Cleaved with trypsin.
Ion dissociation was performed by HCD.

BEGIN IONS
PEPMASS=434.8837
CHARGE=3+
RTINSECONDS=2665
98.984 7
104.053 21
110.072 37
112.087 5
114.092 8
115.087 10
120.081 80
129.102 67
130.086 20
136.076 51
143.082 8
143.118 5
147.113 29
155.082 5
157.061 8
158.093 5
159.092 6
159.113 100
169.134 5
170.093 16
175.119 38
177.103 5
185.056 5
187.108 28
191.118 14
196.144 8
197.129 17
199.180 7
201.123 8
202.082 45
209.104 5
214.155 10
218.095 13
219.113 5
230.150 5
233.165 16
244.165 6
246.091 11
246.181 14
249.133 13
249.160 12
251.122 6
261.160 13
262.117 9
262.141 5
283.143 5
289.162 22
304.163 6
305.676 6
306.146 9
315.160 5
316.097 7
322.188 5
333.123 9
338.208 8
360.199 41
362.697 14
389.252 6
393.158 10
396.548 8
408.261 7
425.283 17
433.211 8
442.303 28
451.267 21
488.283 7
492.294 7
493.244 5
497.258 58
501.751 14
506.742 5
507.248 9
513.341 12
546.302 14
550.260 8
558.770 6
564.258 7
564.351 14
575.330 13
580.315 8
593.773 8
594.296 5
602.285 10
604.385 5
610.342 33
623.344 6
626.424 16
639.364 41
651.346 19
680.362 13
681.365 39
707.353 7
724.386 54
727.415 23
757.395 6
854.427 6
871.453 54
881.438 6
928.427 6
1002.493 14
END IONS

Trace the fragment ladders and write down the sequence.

A precursor at m/z 434.8837 with charge 3+ means a neutral mass of 1301.629 Da.

y ladder (C-terminus first), start = water + proton (19.018):
y1 175.119: +156.101 = R
y? 289.162: +114.043 = a gap consistent with N, or G + G
y? 360.199: +71.037 = A
y? 497.258: +137.059 = H
y? 610.342: +113.084 = L/I
y? 724.386: +114.044 = N
y? 871.453: +147.067 = F
y? 1002.493: +131.040 = M
From: last y ion; to: whole peptide (MH+); difference: 300.14 = a gap, left open

These steps get as far as <gap 300.14>MFNLHA<gap 114.043>R, leaving the gaps open. Each L may be isoleucine.

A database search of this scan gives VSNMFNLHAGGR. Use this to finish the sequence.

300.14 = VSN (calculated 300.143)
114.043 = GG (calculated 114.043)
Peptide mass: 1301.630 Da (calculated).

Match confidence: 0.99
Matched peaks: 104.053: imm(M) | 110.072: imm(H) | 112.087: imm(R-NH3) | 120.081: imm(F) | 158.093: y1-NH3 | 159.113: a2 | 175.119: y1 | 187.108: b2 | 202.082: int. SN | 209.104: int. HA | 218.095: int. NM-CO | 246.091: int. NM | 249.133: y5²⁺ | 262.117: int. FN | 283.143: b3-H2O | 289.162: y3 | 305.676: y6²⁺ | 322.188: int. LHA | 333.123: int. SNM | 360.199: y4 | 362.697: y7²⁺ | 393.158: int. NMF | 497.258: y5 | 501.751: y9²⁺ | 550.260: y10-NH3²⁺ | 558.770: y10²⁺ | 593.773: y11-NH3²⁺ | 602.285: y11²⁺ | 610.342: y6 | 707.353: y7-NH3 | 724.386: y7 | 854.427: y8-NH3 | 871.453: y8 | 1002.493: y9